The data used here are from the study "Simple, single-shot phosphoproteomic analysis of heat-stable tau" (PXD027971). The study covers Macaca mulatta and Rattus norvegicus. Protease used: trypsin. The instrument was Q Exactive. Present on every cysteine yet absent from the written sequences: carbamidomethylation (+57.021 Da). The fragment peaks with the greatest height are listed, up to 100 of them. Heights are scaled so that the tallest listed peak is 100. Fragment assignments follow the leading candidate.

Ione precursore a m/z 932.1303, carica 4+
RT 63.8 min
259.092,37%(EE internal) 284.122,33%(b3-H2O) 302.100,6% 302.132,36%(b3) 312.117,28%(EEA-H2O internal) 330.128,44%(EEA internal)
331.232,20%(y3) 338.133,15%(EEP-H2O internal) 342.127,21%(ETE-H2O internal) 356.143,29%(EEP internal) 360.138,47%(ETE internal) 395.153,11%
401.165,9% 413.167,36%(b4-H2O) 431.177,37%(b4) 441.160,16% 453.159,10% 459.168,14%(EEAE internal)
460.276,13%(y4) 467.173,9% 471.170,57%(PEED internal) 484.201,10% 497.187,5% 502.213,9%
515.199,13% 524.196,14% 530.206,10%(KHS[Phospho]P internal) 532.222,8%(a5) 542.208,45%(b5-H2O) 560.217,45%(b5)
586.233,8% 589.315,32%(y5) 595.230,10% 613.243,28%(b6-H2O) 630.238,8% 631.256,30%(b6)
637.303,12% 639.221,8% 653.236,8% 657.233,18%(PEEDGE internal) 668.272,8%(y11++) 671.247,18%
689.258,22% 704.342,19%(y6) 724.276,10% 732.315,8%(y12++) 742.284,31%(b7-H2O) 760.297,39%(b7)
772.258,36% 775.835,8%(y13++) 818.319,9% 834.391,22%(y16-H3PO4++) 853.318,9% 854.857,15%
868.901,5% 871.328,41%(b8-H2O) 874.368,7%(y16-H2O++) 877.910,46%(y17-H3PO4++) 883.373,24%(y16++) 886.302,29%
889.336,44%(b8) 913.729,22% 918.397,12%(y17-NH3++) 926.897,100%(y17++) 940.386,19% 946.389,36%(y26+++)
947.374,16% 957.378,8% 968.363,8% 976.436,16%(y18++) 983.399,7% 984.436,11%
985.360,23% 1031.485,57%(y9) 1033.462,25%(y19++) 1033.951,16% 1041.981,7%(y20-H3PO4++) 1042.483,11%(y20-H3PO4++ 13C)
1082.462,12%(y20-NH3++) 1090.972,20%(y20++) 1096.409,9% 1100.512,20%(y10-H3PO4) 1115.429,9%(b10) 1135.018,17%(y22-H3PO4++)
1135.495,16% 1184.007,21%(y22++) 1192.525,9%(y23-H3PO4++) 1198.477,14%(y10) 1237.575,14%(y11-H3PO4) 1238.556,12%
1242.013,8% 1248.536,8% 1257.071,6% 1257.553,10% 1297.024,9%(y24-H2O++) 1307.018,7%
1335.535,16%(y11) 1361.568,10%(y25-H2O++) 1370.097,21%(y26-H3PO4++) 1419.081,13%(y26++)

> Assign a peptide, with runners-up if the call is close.
#1 AETEEAEEPEEDGEDNVSGSASKHS[Phospho]PTEDEEIAK, secure

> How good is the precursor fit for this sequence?
Calculated m/z 932.1300 implies an error of +0.3 ppm.

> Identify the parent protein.
Microtubule-associated protein 1B (Map1b, P15205, Rattus norvegicus), residues 939 to 972.